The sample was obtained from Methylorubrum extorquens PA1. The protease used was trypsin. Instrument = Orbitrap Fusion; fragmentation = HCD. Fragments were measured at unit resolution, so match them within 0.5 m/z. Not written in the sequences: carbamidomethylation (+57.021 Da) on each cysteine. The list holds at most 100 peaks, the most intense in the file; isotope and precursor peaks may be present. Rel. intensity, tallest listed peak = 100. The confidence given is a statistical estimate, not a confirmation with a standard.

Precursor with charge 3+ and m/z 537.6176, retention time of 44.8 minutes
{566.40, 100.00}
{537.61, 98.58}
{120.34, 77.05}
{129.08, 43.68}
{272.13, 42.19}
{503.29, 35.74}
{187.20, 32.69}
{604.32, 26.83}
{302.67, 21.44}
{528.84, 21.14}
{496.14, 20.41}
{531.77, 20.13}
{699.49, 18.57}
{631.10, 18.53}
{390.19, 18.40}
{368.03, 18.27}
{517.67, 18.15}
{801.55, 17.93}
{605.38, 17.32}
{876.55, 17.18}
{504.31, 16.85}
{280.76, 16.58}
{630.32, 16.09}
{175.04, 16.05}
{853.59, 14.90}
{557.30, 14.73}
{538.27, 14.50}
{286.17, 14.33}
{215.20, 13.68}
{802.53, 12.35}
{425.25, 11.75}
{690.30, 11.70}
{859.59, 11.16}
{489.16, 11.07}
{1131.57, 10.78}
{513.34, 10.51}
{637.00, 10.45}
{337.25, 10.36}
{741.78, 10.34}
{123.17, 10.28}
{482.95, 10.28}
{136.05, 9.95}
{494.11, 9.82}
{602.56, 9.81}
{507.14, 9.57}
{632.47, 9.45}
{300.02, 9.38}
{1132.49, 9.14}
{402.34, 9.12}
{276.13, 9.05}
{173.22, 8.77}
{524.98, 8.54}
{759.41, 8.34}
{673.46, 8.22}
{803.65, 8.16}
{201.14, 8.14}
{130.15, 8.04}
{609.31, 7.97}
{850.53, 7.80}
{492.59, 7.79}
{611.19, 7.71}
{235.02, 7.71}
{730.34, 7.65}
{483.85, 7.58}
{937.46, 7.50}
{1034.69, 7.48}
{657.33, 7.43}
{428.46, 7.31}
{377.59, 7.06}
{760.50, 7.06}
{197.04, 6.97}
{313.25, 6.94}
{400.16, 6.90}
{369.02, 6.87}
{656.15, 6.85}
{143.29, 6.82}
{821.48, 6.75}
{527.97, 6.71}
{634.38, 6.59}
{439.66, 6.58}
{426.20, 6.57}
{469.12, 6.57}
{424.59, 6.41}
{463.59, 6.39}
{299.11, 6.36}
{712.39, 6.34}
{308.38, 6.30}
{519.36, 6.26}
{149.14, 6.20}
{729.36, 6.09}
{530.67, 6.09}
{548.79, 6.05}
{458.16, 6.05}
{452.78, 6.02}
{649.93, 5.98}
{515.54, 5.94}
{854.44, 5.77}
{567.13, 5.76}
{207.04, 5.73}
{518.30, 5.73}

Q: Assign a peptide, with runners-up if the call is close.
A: {"FGFKPPSDMTISKR": "99%"}

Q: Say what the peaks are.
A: 175.04 y1 | 390.19 y3 | 503.29 y4 | 604.32 y5 | 302.67 y5(2+) | 850.53 y7 | 937.46 y8 | 469.12 y8(2+) | 517.67 y9(2+) | 1131.57 y10 | 566.40 y10(2+) | 630.32 y11(2+) | 611.19 b11(2+) | 286.17 y2-NH3 | 657.33 b6-NH3 | 531.77 precursor-H2O(3+) | 1132.49 y10 13C

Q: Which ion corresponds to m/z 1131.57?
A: m/z 1131.57 is labelled y10, which refers to the last 10 residues (PPSDMTISKR), charge 1+.

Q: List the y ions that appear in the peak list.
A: y1, y3, y4, y5, y7, y8, y9, y10 and y11.